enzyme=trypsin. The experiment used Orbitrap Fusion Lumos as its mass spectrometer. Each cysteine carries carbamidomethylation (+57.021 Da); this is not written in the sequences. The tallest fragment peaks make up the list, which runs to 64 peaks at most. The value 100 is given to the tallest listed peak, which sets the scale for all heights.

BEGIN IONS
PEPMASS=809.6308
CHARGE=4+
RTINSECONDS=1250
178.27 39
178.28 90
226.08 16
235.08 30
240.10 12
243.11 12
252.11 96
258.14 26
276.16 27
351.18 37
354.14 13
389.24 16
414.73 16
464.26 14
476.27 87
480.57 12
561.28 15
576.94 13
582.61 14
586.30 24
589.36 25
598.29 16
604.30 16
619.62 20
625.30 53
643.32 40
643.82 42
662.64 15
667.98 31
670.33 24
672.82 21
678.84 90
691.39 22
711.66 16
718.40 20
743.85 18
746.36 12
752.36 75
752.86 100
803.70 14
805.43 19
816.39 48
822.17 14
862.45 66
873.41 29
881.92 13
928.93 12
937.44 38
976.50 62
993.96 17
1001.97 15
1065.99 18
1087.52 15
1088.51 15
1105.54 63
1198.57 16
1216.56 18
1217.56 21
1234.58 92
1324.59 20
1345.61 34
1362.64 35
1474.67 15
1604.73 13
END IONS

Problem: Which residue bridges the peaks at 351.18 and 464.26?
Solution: With a residue mass of 113.08, leucine or isoleucine (L/I) matches the gap of 113.08.

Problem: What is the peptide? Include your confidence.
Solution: NHVINIHTGNANAM(+15.99)QNQQEENGSEISIEK - very strong, 99%

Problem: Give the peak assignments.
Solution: 276.16 (y2 +EK), 389.24 (y3 +I), 476.27 (y4 +S), 589.36 (y5 +I), 718.40 (y6 +E), 805.43 (y7 +S), 862.45 (y8 +G), 976.50 (y9 +N), 1105.54 (y10 +E), 1234.58 (y11 +E), 1362.64 (y12 +Q), 1604.73 (y14 +NQ), 252.11 (b2 +NH), 351.18 (b3 +V), 464.26 (b4 +I), 691.39 (b6 +NI), 414.73 (b7^2 +H), 586.30 (b11^2), 643.32 (b12^2 +N), 678.84 (b13^2 +A), 752.36 (b14^2 +M(+15.99)), 816.39 (b15^2 +Q), 873.41 (b16^2 +N), 582.61 (b16^3), 937.44 (b17^2 +Q), 625.30 (b17^3), 667.98 (b18^3 +Q), 1065.99 (b19^2 +E), 258.14 (y2-H2O), 1087.52 (y10-H2O), 1088.51 (y10-NH3), 1217.56 (y11-NH3), 1345.61 (y12-NH3), 672.82 (y12-H2O^2), 235.08 (b2-NH3), 561.28 (b5-NH3), 670.33 (b13-NH3^2), 743.85 (b14-NH3^2), 928.93 (b17-NH3^2), 243.11 (internal-QN), 643.82 (b12^2 iso1), 752.86 (b14^2 iso1)

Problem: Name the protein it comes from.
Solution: Minichromosome maintenance protein 5 (MCM5, P29496), residues 570 to 598.

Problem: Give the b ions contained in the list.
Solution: b2, b3, b4, b6, b7, b11, b12, b13, b14, b15, b16, b17, b18 and b19.

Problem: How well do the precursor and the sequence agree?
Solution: Theory gives m/z 809.6313; the error is then -0.6 ppm.